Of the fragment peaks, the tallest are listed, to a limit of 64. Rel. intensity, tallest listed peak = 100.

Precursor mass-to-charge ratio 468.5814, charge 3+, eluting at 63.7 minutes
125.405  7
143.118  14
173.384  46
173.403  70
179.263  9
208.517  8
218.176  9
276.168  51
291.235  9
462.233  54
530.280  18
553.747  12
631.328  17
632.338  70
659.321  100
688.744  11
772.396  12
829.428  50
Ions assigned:
276.168,y2
462.233,y4
632.338,y6
530.280,b4
659.321,b5
829.428,b7
631.328,a5
Possible peptides:
  RIMEEIGIADTR (prob. 99%)
Formula: C58H102N18O20S; Theoretical neutral mass: 1402.7238 Da; Mass error: -1.1 ppm; Backbone bonds with an ion: 6 of 11; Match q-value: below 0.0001; Protein: Integration host factor-like helix-two turn-helix domain-containing protein (FEAC_19520, A0A0D8FVS0); Protein positions: 75-86; Taxon: Ferrimicrobium acidiphilum; Order taken from the database: R1-E4, A9-D10, T11-R12

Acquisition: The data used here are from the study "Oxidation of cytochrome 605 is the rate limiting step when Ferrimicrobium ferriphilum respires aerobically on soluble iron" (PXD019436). The sample was taken from Ferrimicrobium acidiphilum DSM 19497. Experimental condition: run type: fraction series; strain: DSM 19497; material: cells; fraction: basic reverse phase fraction 01. Protease: trypsin. Tandem mass spectra were obtained on Orbitrap Fusion by means of HCD fragmentation.